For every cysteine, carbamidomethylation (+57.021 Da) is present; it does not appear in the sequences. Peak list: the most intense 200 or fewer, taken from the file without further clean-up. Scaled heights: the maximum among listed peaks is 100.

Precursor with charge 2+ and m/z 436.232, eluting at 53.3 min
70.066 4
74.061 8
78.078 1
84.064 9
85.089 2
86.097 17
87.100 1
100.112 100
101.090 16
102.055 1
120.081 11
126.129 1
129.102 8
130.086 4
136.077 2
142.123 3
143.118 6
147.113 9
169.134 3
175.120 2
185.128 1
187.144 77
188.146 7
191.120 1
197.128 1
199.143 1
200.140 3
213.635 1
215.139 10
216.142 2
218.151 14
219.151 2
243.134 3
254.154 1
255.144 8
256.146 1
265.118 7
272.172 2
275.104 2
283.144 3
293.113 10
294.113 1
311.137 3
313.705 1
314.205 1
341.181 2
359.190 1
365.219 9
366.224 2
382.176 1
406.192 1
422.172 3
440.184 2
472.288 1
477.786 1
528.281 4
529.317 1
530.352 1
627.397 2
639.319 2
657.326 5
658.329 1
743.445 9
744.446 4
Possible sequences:
1. TLEYFAK (99%)
Mods: none; Calculated mass: 870.4487 Da; Share of listed intensity explained: 55%; Backbone bonds with an ion: 5 of 6; Protein match: Glyceraldehyde-3-phosphate dehydrogenase (gap, A0A0H2ZNS0); Organism: Streptococcus pneumoniae; Precursor neutral mass: 870.449 Da
Fragment ions:
a1 74.06
immonium L/I 86.10
immonium L/I isotope 87.10
immonium E 102.06
immonium F 120.08
y1-18 129.10
y1-17 130.09
immonium Y 136.08
y1 147.11
a2 187.14
a2 isotope 188.15
b2-18 197.13
y2-18 200.14
b2 215.14
b2 isotope 216.14
y2 218.15
int LE 243.13
int EY-28 265.12
int EY-18 275.10
int YF-28 283.14
int EY 293.11
int EY isotope 294.11
int YF 311.14
y3 365.22
y3 isotope 366.22
int YFA 382.18
int EYF-18 422.17
int EYF 440.18
y4 528.28
y5-18 639.32
y5 657.33
y5 isotope 658.33

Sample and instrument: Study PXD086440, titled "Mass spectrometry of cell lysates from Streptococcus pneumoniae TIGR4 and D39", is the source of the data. Organisms in this study: Streptococcus pneumoniae TIGR4 and Streptococcus pneumoniae D39. Peptides were generated by digestion with trypsin. Source instrument: Q Exactive HF.